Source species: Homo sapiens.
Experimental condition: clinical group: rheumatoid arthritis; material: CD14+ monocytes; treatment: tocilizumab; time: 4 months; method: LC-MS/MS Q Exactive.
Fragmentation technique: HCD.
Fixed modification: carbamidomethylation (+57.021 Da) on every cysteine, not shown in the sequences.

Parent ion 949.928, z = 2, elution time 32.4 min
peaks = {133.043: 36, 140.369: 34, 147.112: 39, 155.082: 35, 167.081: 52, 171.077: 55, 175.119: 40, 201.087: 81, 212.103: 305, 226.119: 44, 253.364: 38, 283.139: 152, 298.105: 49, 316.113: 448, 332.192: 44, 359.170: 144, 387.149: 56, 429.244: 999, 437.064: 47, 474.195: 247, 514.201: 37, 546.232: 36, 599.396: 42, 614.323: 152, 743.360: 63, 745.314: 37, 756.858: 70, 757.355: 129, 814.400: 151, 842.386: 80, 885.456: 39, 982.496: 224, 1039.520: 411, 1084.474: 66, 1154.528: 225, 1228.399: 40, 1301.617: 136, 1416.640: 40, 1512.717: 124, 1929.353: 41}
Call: AEDAPNFDGPAAEGQPGQK
Posterior probability: 99%
Chemical formula: C80H119N23O31
Calculated monoisotopic mass: 1897.8442 Da
Matched intensity: 84%
From protein: Eukaryotic translation initiation factor 4 gamma 2 (EIF4G2, P78344)
Location: 140-158
Species: Homo sapiens
Order not fixed by the main ion series: A1-E2, P5-N6, G14-Q15, G17-Q18
Marked peaks: y1 = 147.112; y3 = 332.192; y4 = 429.244; y6 = 614.323; y7 = 743.360; y8 = 814.400; y9 = 885.456; y10 = 982.496; y11 = 1039.520; y12 = 1154.528; y13 = 1301.617; y15 = 1512.717; y15^2+ = 756.858; b2 = 201.087; b3 = 316.113; b4 = 387.149; b7 = 745.314; b3-H2O = 298.105; GP internal = 155.082; PN internal = 212.103; QP internal = 226.119; APN internal = 283.139; PNF internal = 359.170; PNFD internal = 474.195